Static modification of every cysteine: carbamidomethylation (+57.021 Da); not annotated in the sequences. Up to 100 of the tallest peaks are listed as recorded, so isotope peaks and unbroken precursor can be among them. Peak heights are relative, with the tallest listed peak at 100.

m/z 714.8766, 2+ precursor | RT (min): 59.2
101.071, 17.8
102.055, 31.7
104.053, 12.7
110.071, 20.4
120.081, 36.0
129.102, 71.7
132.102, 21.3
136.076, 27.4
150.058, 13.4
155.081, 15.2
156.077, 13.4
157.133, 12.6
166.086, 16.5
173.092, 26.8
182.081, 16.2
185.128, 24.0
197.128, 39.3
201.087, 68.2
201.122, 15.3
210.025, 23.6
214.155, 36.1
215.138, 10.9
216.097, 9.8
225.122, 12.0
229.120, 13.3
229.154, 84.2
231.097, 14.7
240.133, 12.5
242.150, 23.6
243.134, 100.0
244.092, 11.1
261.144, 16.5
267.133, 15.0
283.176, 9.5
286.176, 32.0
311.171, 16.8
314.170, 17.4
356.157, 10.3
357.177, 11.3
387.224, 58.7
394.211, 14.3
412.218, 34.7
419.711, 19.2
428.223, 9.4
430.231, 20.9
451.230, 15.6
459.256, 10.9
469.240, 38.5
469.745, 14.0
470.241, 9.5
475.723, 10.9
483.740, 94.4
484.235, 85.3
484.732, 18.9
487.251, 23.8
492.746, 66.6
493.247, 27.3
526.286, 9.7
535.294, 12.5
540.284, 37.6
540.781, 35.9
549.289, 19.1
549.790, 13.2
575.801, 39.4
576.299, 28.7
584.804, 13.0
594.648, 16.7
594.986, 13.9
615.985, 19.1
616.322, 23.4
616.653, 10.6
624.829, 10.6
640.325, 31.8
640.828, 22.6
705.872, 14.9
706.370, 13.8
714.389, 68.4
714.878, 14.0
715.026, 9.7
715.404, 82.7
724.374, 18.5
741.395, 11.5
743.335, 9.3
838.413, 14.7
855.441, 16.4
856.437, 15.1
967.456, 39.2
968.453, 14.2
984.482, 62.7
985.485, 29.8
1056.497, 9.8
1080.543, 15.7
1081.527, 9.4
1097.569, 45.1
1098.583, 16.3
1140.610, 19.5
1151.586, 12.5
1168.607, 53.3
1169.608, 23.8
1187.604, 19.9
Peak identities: a1 = 101.071, imm E = 102.055, y1 = 132.102, internal LA-CO = 157.133, internal AE-CO = 173.092, internal LA = 185.128, internal AE = 201.087, internal IS = 201.122, a2 = 214.155, internal NE-CO = 216.097, b2-NH3 = 225.122, b2 = 242.150, y2-H2O = 243.134, internal NE = 244.092, y2 = 261.144, b3-H2O = 311.171, y3-H2O = 314.170, internal NEL = 357.177, b7-NH3^2 = 419.711, b7^2 = 428.223, b8-H2O^2 = 483.740, b8-NH3^2 = 484.235, b8-NH3^2 iso1 = 484.732, b8^2 = 492.746, b8^2 iso1 = 493.247, b9-H2O^2 = 540.284, b9-H2O^2 iso1 = 540.781, b9^2 = 549.289, b9^2 iso1 = 549.790, b10-H2O^2 = 575.801, b10-H2O^2 iso1 = 576.299, b10^2 = 584.804, b11-H2O^2 = 640.325, b11-H2O^2 iso1 = 640.828, precursor-H2O^2 = 705.872, precursor-H2O^2 iso1 = 706.370, precursor^2 = 714.878, b6-NH3 = 724.374, b6 = 741.395, b7-NH3 = 838.413, b7 = 855.441, b7 iso1 = 856.437, b8-NH3 = 967.456, b8-NH3 iso1 = 968.453, b8 = 984.482, b8 iso1 = 985.485, b9-NH3 = 1080.543, b9 = 1097.569, a10 = 1140.610, b10-NH3 = 1151.586, b10 = 1168.607, b10 iso1 = 1169.608, y10 = 1187.604
Match: QISRQQNELAEL
How sure: almost certain, 99%
Explained intensity: 58%
Cleavages seen: 7 of 11
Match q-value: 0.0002
From protein: Nuclear mitotic apparatus protein 1 (NUMA1, Q14980)
Residues: 866-877
Precursor neutral mass: 1427.739 Da
Order not fixed by the main ion series: Q1-I2, S3-Q6

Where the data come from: The biological material was derived from Homo sapiens. Sarkosyl-insoluble filaments were extracted from cortex of individuals with FTLD-TDP Type C and analysed by chymotryptic peptide mass spectrometry. The aim was to identify the proteins that make up the filaments, including ANXA11 together with TDP-43. Runs are STAGE-tip peptide fractions from two individuals. Recorded for this sample: material: prefrontal cortex, sarkosyl-insoluble filament extract; clinical group: FTLD-TDP type C; extract: sarkosyl-insoluble, chymotrypsin digest; fraction: 1. Digestion was done with chymotrypsin. Instrument: Q Exactive Plus (fragmentation by HCD).